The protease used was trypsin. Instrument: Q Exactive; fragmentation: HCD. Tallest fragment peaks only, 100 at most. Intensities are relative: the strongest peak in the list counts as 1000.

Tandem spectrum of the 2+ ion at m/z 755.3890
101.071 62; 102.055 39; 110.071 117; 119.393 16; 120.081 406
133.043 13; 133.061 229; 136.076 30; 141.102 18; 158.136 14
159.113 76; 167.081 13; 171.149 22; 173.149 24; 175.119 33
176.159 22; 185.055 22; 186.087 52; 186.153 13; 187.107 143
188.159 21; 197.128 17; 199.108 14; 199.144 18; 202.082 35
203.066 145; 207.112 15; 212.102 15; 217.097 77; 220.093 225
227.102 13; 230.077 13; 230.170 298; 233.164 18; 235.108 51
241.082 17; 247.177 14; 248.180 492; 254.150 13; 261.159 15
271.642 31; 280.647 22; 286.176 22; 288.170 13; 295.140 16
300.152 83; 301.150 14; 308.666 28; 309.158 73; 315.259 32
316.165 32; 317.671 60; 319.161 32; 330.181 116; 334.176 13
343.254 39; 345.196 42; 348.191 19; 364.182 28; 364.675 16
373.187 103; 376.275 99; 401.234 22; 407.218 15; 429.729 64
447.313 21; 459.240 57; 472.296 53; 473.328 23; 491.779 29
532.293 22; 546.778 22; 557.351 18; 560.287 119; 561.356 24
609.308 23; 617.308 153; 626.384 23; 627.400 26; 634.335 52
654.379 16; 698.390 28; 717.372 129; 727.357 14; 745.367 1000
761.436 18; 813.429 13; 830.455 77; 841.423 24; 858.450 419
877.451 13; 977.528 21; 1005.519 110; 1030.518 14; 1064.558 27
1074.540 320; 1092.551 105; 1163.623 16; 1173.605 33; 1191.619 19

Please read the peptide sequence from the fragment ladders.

Since the precursor at m/z 755.3890 has charge 2+, its neutral mass is 1508.763 Da.

Start at 19.018 (water plus a proton) and follow the y series from the C-terminus:
y1 133.061: +114.043 = N
y2 220.093: +87.032 = S
y3 319.161: +99.068 = V
Last y ion to whole peptide (MH+): 1190.61 = a gap that this step does not resolve

b series read N-terminus first; origin at a proton (1.007):
b1 345.196: +344.189 = D with the terminal +229.16
b2 459.240: +114.044 = N
b3 560.287: +101.047 = T
b4 617.308: +57.021 = G
b5 745.367: +128.059 = Q
b6 858.450: +113.083 = L/I
b7 1005.519: +147.069 = F
b8 1092.551: +87.032 = S
b9 1191.619: +99.068 = V
From the last b ion to the whole peptide (MH+ - H2O): 300.14 = maybe H + Y, or N + W; order not shown

The match is (+229.16)-DNTGQIFSVVSN (calculated mass 1508.767 Da). The masses do not tell L from I, so that choice is not read from the ladders.

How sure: 0.99
What each peak is: y1 133.06, y2 220.09, y3 319.16, b1 345.20, b2 459.24, b3 560.29, b4 617.31, b5 745.37, b6 858.45, b7 1005.52, b8 1092.55, b9 1191.62, y2-H2O 202.08, y2-NH3 203.07, y3-H2O 301.15, b5-H2O 727.36, b6-NH3 841.42, b8-H2O 1074.54, b9-H2O 1173.61, a3 532.29, a5 717.37, a6 830.46, a7 977.53, a8 1064.56, a9 1163.62, int(SV-CO) 159.11, int(VV-CO) 171.15, int(GQ) 186.09, int(SV) 187.11, int(VV) 199.14, int(FS-CO) 207.11, int(FS-H2O) 217.10, int(IF-CO) 233.16, int(FS) 235.11, int(IF) 261.16, int(SVV) 286.18, int(FSV-H2O) 316.17, int(IFS-H2O) 330.18, int(FSV) 334.18, int(IFS) 348.19, immonium Q 101.07, immonium F 120.08, tag ion 230.17